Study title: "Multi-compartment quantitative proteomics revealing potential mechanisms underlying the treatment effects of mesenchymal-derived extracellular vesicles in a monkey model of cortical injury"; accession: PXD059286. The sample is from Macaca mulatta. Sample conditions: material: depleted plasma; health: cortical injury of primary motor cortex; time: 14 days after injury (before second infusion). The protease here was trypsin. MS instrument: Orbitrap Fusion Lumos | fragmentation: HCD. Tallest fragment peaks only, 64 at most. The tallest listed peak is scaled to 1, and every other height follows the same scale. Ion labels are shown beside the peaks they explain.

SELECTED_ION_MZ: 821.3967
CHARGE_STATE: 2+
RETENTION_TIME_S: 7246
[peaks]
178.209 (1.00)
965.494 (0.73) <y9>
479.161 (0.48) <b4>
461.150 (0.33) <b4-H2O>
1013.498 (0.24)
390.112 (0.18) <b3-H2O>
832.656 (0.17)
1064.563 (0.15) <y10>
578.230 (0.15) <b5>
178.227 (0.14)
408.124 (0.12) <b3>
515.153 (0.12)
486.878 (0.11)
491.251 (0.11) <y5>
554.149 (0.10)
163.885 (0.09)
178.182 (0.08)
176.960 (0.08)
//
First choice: C(+39.99)YTAVVPLTYGGETK
Probability correct: 40%
Measured neutral mass: 1640.779 Da